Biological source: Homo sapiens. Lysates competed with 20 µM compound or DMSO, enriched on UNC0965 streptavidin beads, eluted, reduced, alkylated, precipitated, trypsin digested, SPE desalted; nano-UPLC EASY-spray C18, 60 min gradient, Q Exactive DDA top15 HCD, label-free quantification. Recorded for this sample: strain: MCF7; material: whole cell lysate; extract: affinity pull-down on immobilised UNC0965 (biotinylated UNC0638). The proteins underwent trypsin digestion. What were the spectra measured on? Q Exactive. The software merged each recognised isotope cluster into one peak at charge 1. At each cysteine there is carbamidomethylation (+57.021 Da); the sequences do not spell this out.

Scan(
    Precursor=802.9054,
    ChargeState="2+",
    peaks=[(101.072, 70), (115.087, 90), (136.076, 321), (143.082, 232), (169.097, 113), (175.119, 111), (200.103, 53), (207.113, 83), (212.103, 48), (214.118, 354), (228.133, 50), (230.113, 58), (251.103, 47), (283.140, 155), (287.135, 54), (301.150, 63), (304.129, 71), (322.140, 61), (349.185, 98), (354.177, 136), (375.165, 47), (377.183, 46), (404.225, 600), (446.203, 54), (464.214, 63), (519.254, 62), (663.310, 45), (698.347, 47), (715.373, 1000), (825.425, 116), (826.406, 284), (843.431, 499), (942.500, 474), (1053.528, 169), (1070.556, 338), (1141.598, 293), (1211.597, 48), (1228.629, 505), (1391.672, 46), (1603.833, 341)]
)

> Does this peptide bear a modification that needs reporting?
No.

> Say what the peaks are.
175.12,y1 +R
404.23,y4 +GAT
519.25,y5 +D
715.37,y7 +PV
843.43,y8 +Q
942.50,y9 +V
1070.56,y10 +Q
1141.60,y11 +A
1228.63,y12 +S
143.08,b2 +AA
214.12,b3 +A
377.18,b4 +Y
464.21,b5 +S
663.31,b7 +AQ
698.35,y7-NH3
825.43,y8-H2O
826.41,y8-NH3
1053.53,y10-NH3
1211.60,y12-NH3
446.20,b5-H2O
115.09,a2
349.19,a4
200.10,int. AQ
212.10,int. GAT-H2O
228.13,int. QV
230.11,int. GAT
251.10,int. YS
287.14,int. SAQ
304.13,int. AYS-H2O
322.14,int. AYS
101.07,imm Q
136.08,imm Y

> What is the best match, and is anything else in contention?
  AAAYSAQVQPVDGATR, 99%